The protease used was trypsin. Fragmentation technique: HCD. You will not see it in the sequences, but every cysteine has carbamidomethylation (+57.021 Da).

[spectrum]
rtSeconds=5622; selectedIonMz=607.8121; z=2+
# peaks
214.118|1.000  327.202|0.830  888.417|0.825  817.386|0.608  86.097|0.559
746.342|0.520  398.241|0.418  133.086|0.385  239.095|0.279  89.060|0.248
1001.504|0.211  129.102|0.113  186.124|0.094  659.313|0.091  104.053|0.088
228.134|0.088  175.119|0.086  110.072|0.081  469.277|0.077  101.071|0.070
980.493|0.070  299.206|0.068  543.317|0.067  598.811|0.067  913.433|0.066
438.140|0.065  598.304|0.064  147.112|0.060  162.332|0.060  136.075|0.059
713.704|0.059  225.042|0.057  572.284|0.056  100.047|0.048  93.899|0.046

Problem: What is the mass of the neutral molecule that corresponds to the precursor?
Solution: A neutral mass of 1213.610 Da follows from (m/z − 1.00728) × 2.

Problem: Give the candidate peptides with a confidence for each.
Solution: (+43.01)-AVLAASSSYFR
ID confidence: 0.99

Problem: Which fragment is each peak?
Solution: {"immonium L/I": 86.097, "immonium Y": 136.075, "y1": 175.119, "a2": 186.124, "b2": 214.118, "a3": 299.206, "b3": 327.202, "b4": 398.241, "b5": 469.277, "y4": 572.284, "precursor-18^2+": 598.811, "y5": 659.313, "y6": 746.342, "y7": 817.386, "y8": 888.417, "y9": 1001.504}

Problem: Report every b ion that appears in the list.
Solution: b2, b3, b4 and b5.

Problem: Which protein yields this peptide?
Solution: Nucleus accumbens-associated protein 1 (NACC1, Q96RE7), residues 46 to 56.

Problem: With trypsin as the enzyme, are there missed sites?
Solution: None were missed.